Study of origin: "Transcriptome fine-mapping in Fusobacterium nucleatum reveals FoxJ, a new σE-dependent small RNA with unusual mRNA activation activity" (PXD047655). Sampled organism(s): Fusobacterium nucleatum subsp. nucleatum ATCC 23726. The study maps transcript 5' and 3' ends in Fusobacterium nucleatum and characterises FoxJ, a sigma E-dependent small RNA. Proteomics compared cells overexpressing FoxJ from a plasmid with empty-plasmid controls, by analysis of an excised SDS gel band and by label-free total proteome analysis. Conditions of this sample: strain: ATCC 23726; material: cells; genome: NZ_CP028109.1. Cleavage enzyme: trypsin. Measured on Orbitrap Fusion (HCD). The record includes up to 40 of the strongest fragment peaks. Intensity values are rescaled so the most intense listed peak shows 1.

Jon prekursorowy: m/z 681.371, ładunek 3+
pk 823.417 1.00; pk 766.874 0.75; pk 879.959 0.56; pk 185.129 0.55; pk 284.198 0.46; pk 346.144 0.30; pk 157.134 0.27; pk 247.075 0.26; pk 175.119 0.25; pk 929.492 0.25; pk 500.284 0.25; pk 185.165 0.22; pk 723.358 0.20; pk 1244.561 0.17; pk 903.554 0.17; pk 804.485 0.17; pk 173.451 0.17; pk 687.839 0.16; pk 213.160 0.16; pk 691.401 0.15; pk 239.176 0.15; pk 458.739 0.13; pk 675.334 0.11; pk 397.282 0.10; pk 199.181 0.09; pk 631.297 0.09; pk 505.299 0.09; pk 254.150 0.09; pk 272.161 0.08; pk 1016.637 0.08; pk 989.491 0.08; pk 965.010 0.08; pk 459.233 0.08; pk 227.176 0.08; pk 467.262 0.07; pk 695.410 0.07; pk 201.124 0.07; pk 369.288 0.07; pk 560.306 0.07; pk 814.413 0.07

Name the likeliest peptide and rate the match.
LAVIISAISEEMREPVER
ID confidence: 99%

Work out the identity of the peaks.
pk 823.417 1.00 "y14(2+)"; pk 766.874 0.75 "y13(2+)"; pk 879.959 0.56 "y15(2+)"; pk 185.129 0.55 "b2"; pk 284.198 0.46 "b3"; pk 346.144 0.30 "?"; pk 157.134 0.27 "a2"; pk 247.075 0.26 "?"; pk 175.119 0.25 "y1"; pk 929.492 0.25 "y16(2+)"; pk 500.284 0.25 "y4"; pk 185.165 0.22 "int VI-28"; pk 723.358 0.20 "y12(2+)"; pk 1244.561 0.17 "y10-17"; pk 903.554 0.17 "?"; pk 804.485 0.17 "?"; pk 173.451 0.17 "?"; pk 687.839 0.16 "y11(2+)"; pk 213.160 0.16 "int VI"; pk 691.401 0.15 "?"; pk 239.176 0.15 "?"; pk 458.739 0.13 "y7(2+)"; pk 675.334 0.11 "?"; pk 397.282 0.10 "b4"; pk 199.181 0.09 "int II-28"; pk 631.297 0.09 "y10(2+)"; pk 505.299 0.09 "?"; pk 254.150 0.09 "int ISA-18"; pk 272.161 0.08 "int ISA"; pk 1016.637 0.08 "?"; pk 989.491 0.08 "?"; pk 965.010 0.08 "y17(2+)"; pk 459.233 0.08 "?"; pk 227.176 0.08 "int II"; pk 467.262 0.07 "?"; pk 695.410 0.07 "?"; pk 201.124 0.07 "int IS"; pk 369.288 0.07 "a4"; pk 560.306 0.07 "?"; pk 814.413 0.07 "y14-18(2+)"
Probable second peptide in the scan: ENKLPIIVFNSLDEGNLK (3+, m/z 681.71): y5 560.306, y6 675.334, b6 695.410, y9 989.491